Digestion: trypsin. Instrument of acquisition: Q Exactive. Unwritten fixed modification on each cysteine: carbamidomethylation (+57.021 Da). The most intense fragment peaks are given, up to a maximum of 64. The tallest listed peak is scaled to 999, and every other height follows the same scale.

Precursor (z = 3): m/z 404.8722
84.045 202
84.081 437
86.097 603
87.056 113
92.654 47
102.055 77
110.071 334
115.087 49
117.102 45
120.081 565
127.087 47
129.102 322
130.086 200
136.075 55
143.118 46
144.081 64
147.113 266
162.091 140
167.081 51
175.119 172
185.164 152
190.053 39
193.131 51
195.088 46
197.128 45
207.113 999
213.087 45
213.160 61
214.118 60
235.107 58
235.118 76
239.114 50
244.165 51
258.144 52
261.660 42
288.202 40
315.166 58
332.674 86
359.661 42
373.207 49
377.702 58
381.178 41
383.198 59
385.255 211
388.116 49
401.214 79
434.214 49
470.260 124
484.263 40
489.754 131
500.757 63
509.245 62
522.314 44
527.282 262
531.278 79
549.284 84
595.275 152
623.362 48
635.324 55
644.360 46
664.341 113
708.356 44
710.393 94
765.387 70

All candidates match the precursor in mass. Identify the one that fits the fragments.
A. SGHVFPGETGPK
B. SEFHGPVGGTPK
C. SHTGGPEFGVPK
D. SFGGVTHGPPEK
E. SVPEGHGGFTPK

D; SFGGVTHGPPEK. b and y ions matched in the spectrum: 3 for A, 2 for B, 2 for C, 10 for D and 2 for E.

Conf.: 99%
Peak assignments: 147.113 y1, 373.207 y3, 470.260 y4, 527.282 y5, 664.341 y6, 332.674 y6++, 765.387 y7, 383.198 y7++, 489.754 y10++, 235.107 b2, 129.102 y1-H2O, 130.086 y1-NH3, 258.144 y2-H2O, 207.113 a2, 195.088 HG internal, 214.118 GGV internal, 239.114 TH internal, 315.166 GGVT internal, 381.178 GPPE internal, 84.045 imm. E-H2O, 84.081 imm. K-NH3, 102.055 imm. E, 110.071 imm. H, 120.081 imm. F
Looks chimeric with: EEM[+15.9949]PSTHPIR [z=3] - 175.119 y1, 288.202 y2, 385.255 y3, 522.314 y4, 623.362 y5, 710.393 y6